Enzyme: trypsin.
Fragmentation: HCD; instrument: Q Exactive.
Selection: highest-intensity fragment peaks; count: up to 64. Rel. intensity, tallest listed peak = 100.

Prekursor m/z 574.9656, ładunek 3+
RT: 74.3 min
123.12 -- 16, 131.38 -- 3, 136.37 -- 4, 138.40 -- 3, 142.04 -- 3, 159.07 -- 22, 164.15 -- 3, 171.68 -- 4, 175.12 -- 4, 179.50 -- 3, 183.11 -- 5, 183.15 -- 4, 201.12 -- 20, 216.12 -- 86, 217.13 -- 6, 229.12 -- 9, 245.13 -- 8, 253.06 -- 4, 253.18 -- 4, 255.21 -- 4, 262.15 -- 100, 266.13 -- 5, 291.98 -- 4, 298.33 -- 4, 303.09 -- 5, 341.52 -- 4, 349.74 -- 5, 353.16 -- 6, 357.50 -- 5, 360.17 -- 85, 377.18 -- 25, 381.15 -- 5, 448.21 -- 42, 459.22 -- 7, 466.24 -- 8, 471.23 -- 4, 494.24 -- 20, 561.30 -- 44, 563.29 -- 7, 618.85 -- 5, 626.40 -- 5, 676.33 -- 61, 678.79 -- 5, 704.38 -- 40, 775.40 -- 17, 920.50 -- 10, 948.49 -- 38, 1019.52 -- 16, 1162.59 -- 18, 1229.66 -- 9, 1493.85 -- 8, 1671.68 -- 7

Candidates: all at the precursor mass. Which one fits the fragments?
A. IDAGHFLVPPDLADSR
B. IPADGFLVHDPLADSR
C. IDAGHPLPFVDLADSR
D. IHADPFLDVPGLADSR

Option C. The number of matched b and y ions is 10 for A, 6 for B, 14 for C and 6 for D.

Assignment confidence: confident
Annotated peaks:
y1: 175.12
a2: 201.12
b2: 229.12
y2-17: 245.13
y2: 262.15
internal AGH: 266.13
y3: 377.18
internal DAGH: 381.15
y4: 448.21
internal PFVD: 459.22
a5: 466.24
b5: 494.24
y5: 561.30
y6: 676.33
b7: 704.38
y7: 775.40
a9: 920.50
b9: 948.49
y9: 1019.52
b11: 1162.59
y11: 1229.66